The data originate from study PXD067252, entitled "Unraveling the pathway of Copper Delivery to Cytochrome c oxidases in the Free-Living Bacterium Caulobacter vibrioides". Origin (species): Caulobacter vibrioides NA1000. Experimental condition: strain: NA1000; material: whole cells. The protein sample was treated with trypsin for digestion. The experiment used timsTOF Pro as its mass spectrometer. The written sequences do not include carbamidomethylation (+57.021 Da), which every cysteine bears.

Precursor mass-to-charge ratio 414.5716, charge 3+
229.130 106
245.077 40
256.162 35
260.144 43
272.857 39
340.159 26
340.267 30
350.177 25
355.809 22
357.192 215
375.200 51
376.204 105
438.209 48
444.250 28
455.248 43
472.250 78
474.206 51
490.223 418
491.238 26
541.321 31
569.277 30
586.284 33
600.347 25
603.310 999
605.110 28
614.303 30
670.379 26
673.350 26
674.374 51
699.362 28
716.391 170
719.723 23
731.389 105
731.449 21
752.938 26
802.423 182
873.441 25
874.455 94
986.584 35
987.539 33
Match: LAALAAMKPEAR (prob. 99%)
Mods: none
Precursor error: -2.6 ppm
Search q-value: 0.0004
From protein: HemY domain membrane protein (CCNA_00073, A0A0H3C3P8)
Protein's organism: Caulobacter vibrioides
Order not fixed by the main ion series: L1-A3, L4-A5, E10-R12
Matched peaks:
mz,ion
229.130,y2-NH3
256.162,b3
357.192,y3-H2O
375.200,y3
472.250,y4
600.347,y5
731.389,y6
802.423,y7